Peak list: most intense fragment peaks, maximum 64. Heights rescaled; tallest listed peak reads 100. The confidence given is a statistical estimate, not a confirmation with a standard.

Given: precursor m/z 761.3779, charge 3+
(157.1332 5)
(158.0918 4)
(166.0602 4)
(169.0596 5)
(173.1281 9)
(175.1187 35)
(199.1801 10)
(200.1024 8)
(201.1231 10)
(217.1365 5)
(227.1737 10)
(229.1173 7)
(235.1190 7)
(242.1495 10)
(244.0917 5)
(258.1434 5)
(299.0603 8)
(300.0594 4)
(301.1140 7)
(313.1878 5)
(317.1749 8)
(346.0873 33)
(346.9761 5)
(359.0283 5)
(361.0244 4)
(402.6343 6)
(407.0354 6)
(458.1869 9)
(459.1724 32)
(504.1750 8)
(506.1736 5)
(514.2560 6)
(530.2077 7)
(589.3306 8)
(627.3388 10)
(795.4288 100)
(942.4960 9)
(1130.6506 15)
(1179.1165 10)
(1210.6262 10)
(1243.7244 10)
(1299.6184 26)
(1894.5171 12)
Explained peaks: 175.1187 y1+, 514.2560 y4+, 627.3388 y5+, 795.4288 y7+, 942.4960 y8+, 1299.6184 y11+, 346.0873 b3+, 459.1724 b4+, 530.2077 b5+, 158.0918 y1-NH3+, 199.1801 internal-LL-CO, 200.1024 internal-AQ, 227.1737 internal-LL, 242.1495 internal-QL, 244.0917 internal-DQ, 313.1878 internal-LAQ
Proposed sequence: C[+39.9949]MALAQLLVDQNFPAIAMHR - 0.40
Neutral mass: 2281.112 Da

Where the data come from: The material is from Schistosoma mansoni. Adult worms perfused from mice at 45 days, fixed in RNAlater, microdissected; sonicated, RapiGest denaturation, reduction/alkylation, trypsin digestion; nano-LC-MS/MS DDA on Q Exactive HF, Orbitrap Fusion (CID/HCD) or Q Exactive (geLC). Experimental condition: material: male head; time: adult, 45 days after mouse infection; sex: male. Cleavage enzyme: trypsin.